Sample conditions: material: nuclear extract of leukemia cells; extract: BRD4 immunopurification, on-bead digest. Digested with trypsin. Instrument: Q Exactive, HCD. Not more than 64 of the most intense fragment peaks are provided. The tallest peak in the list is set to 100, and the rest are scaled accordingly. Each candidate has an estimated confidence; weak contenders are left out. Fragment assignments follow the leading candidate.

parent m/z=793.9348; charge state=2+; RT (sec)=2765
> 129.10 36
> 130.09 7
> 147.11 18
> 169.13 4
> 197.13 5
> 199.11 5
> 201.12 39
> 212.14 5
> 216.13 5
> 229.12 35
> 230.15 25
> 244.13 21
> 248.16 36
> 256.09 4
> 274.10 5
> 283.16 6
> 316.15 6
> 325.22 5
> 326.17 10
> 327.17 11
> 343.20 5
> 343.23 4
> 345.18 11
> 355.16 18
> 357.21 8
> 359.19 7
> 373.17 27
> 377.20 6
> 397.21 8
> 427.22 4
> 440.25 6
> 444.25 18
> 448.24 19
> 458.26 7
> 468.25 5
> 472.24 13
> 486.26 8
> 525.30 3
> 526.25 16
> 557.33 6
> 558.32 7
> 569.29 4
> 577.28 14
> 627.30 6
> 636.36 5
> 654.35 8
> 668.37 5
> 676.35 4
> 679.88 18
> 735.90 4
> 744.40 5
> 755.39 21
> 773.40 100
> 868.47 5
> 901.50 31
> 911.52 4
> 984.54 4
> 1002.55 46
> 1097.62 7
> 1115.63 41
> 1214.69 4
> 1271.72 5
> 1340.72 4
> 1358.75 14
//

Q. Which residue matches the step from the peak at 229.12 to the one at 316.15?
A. The distance between the peaks is 87.03, which fits the residue mass of serine (S), 87.03.

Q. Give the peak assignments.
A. y1 +K 147.11, y2 +T 248.16, y3 +E 377.20, y4 +A 448.24, y5 +E 577.28, y6 +V 676.35, y7 +P 773.40, y8 +K 901.50, y9 +T 1002.55, y10 +L 1115.63, y10^2 558.32, y11 +V 1214.69, y12 +G 1271.72, y12^2 636.36, y13 +S 1358.75, y13^2 679.88, y14^2 +E 744.40, b2 +VE 229.12, b3 +S 316.15, b4 +G 373.17, b5 +V 472.24, b9 911.52, y1-H2O 129.10, y1-NH3 130.09, y2-H2O 230.15, y3-H2O 359.19, y7-H2O 755.39, y9-H2O 984.54, y10-H2O 1097.62, b4-H2O 355.16, b7-H2O 668.37, a2 201.12, a4 345.18, a5 444.25, int PV-CO 169.13, int PV 197.13, int SGV 244.13, int ESG-H2O 256.09, int ESG 274.10, int KPV 325.22, int PVE 326.17, int LTK 343.23, int SGVL 357.21, int PVEA 397.21, int PVEAE 526.25, int PVEAET 627.30

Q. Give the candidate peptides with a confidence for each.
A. VESGVLTKPVEAETK
Match probability: 99%